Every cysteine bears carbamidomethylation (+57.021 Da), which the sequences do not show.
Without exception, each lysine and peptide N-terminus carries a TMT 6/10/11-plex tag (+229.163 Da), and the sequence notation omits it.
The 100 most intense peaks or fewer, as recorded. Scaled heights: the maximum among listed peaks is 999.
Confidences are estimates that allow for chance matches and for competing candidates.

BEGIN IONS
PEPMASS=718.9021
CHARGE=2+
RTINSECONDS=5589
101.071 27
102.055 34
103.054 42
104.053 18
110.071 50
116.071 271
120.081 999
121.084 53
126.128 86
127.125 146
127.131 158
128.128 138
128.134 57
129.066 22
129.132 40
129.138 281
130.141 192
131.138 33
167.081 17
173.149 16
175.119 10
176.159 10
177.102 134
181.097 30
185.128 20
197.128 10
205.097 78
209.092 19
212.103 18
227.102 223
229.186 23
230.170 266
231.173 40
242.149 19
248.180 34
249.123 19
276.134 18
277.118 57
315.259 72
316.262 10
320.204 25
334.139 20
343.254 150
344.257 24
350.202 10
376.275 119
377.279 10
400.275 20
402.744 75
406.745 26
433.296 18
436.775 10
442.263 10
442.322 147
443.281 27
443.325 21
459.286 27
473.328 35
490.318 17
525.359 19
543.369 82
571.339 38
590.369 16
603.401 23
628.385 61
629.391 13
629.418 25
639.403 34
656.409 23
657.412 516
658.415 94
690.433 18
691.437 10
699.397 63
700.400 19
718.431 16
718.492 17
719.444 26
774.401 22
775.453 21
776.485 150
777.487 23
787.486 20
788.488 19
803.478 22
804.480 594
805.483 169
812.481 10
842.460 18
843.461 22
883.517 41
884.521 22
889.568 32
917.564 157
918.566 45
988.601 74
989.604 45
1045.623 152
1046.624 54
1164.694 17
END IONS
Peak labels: 120.08 [immonium F]; 804.48 [b5]; 657.41 [b4]; 129.14 [tag reporter]; 116.07 [y1]; 230.17 [whole tag]; 227.10 [y2-H2O]; 130.14 [tag reporter]; 805.48 [b5 isotope]; 127.13 [tag reporter]; 917.56 [b6]; 1045.62 [b8]; 776.49 [a5]; 343.25 [b1]; 442.32 [b2]; 127.13 [tag reporter]; 128.13 [tag reporter]; 177.10 [int(GF-CO)]; 658.42 [b4 isotope]; 126.13 [tag reporter]; 543.37 [b3]; 205.10 [int(GF)]; 988.60 [b7]; 315.26 [a1]; 277.12 [int(FE)]; 128.13 [tag reporter]; 1046.62 [b8 isotope]; 121.08 [immonium F isotope]; 918.57 [b6 isotope]; 989.60 [b7 isotope]; 129.13 [tag reporter]; 231.17 [whole tag isotope]; 639.40 [b4-H2O]; 102.06 [immonium E]; 131.14 [tag reporter]; 889.57 [a6]; 101.07 [int(AG-CO)]; 629.42 [a4]; 344.26 [b1 isotope]; 777.49 [a5 isotope]; 129.07 [int(AG)]; 443.33 [b2 isotope]; 185.13 [int(LA)]; 334.14 [int(GFE)]; 249.12 [int(FE-CO)]; 525.36 [b3-H2O]; 242.15 [int(LAG)]; 276.13 [int(AGF)]; 316.26 [a1 isotope]
Peptide matches:
1. IVTNFLAGFEP [0.99]
Modifications: only the fixed ones
Elemental formula: C66[13C]4H106N13[15N]O18
Calculated mass: 1435.7914 Da
Cleavages seen: 9 of 10
Protein: ATP synthase F(1) complex subunit alpha, mitochondrial (Atp5f1a, Q03265)
Organism: Mus musculus
Neutral mass: 1435.790 Da
Specificity: one end was not made by the enzyme
Order taken from the database: F9-E10

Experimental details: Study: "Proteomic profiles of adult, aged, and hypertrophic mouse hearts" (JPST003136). Sample: Mus musculus. Recorded for this sample: strain: C57BL/6J; material: heart left ventricle. Cleavage enzyme: trypsin. The instrument was Q Exactive, and the fragmentation method was HCD.